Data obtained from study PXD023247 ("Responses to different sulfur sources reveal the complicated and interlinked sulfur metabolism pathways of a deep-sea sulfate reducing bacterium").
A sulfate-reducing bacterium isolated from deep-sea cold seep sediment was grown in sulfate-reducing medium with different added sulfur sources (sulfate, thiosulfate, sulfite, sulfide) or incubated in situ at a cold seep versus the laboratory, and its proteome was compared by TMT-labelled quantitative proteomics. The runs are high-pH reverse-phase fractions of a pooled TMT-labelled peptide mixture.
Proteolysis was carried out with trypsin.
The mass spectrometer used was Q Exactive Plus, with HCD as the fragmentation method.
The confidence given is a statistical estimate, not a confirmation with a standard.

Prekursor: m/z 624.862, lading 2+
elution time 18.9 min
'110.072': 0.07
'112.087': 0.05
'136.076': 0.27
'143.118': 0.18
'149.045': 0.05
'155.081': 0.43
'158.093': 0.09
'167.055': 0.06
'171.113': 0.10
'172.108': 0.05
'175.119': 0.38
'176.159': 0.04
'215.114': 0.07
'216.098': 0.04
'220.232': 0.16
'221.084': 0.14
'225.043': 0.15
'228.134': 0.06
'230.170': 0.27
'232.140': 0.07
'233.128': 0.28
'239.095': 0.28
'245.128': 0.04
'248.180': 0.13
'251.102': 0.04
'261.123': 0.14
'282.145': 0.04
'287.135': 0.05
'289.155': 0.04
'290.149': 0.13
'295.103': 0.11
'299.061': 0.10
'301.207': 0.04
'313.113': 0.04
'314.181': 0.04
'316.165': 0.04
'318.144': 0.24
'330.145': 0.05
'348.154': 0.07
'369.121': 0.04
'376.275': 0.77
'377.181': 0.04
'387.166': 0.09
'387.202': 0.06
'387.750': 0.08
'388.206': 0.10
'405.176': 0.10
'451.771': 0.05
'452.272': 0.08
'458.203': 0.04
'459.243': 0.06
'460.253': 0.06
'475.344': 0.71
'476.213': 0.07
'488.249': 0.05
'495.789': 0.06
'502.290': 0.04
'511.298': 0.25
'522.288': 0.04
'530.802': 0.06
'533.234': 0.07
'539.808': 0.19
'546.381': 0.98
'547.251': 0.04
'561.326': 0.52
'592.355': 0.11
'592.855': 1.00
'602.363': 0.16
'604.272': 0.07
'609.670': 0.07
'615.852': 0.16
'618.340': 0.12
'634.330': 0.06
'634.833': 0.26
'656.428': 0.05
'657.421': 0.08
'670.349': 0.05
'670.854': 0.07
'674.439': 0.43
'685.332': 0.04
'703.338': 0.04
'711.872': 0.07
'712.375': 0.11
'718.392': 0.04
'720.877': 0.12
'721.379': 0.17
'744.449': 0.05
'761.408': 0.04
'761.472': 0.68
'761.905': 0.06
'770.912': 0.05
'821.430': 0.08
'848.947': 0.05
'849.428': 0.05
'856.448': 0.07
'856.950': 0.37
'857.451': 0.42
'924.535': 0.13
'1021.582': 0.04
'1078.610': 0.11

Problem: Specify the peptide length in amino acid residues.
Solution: A total of 10 residues.

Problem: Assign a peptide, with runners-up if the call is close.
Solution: AVGPYSQAVK(tmt)
Confidence in the match: very strong, 99%

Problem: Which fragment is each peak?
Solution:
y(1)+: 376.275
y(2)+: 475.344
y(3)+: 546.381
y(4)+: 674.439
y(5)+: 761.472
y(6)+: 924.535
y(7)+: 1021.582
y(7)++: 511.298
y(8)+: 1078.610
y(8)++: 539.808
b(2)+: 171.113
b(3)+: 228.134
b(5)+: 488.249
b(7)+: 703.338
y(4)-H2O+: 656.428
y(5)-NH3+: 744.449
y(7)-H2O++: 502.290
y(8)-H2O++: 530.802
b(7)-H2O+: 685.332
a(2)+: 143.118
a(5)+: 460.253
precursor-H2O++: 615.852
SQA internal: 287.135
GPY internal: 318.144
PYS-H2O internal: 330.145
PYS internal: 348.154
GPYS internal: 405.176
PYSQ internal: 476.213
PYSQA internal: 547.251
imm Y: 136.076
cleaved tag: 230.170